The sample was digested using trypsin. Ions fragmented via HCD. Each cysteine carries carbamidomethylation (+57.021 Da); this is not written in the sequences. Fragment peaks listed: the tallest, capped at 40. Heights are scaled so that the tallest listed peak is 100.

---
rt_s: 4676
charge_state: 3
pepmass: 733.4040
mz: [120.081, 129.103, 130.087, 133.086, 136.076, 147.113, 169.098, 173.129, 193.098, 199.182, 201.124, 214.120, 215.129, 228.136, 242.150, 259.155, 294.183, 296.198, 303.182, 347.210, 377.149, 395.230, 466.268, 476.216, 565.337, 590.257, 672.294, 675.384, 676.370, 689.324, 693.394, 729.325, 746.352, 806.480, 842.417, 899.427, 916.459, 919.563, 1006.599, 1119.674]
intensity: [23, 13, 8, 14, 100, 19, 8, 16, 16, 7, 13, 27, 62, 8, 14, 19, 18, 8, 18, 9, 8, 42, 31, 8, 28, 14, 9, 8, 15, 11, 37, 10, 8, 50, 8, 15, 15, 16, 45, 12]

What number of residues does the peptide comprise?
It has 20 residues.

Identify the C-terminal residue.
Lysine (K).

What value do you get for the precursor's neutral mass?
The value is 2197.190 Da, the product of (m/z − 1.00728) and 3.

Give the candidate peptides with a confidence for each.
#1 VNFDNVGLGYLSLLQVATFK - 99%

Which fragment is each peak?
{"120.08": "immonium F", "129.10": "y1-H2O", "130.09": "y1-NH3", "136.08": "immonium Y", "147.11": "y1", "173.13": "int(LS-CO)", "201.12": "int(LS)", "214.12": "b2", "228.14": "int(QV)", "242.15": "int(LQ)", "294.18": "y2", "377.15": "int(NFD)", "395.23": "y3", "466.27": "y4", "476.22": "b4", "565.34": "y5", "590.26": "b5", "672.29": "b6-NH3", "675.38": "y6-H2O", "676.37": "y6-NH3", "689.32": "b6", "693.39": "y6", "729.33": "b7-NH3", "746.35": "b7", "806.48": "y7", "842.42": "b8-NH3", "899.43": "b9-NH3", "916.46": "b9", "919.56": "y8", "1006.60": "y9", "1119.67": "y10"}

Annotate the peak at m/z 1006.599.
m/z 1006.599 represents y9, namely the last 9 residues (SLLQVATFK), charge 1+.

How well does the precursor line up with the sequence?
Calc. m/z 733.4000, error +5.4 ppm.

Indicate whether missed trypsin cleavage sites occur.
None were missed.